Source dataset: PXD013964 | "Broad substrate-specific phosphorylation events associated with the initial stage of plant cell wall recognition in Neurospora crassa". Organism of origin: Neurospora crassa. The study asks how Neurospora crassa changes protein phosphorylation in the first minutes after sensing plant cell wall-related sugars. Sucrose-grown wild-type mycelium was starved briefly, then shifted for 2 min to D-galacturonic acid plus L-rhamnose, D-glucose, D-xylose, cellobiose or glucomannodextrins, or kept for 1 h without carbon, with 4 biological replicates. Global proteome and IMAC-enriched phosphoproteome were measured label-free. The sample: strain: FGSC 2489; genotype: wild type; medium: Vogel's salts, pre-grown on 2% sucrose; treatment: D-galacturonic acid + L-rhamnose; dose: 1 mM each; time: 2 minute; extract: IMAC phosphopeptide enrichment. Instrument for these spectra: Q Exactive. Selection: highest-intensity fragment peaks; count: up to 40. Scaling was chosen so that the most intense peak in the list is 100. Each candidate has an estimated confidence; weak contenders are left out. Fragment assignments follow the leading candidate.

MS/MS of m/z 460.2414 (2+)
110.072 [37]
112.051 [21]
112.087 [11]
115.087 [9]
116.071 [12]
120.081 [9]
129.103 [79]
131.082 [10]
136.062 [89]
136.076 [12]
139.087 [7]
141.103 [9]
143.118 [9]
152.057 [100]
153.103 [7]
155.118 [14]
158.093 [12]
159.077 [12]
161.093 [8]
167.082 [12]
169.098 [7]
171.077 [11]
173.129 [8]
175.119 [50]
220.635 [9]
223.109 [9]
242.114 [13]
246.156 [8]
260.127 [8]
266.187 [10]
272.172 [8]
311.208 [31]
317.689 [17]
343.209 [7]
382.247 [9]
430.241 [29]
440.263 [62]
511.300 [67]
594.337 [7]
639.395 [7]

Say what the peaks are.
| m/z | ion |
|---|---|
| 112.087 | imm R-NH3 |
| 158.093 | y1-NH3 |
| 175.119 | y1 |
| 220.635 | y4²⁺ |
| 246.156 | y2 |
| 311.208 | b3-H3PO4 |
| 343.209 | y3 |
| 382.247 | b4-H3PO4 |
| 440.263 | y4 |
| 511.300 | y5 |
| 639.395 | y6 |

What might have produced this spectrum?
S(ph)LKAPPAR [99%]

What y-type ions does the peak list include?
y1, y2, y3, y4, y5 and y6.

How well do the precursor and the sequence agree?
Theory gives m/z 460.2417; the error is then -0.6 ppm.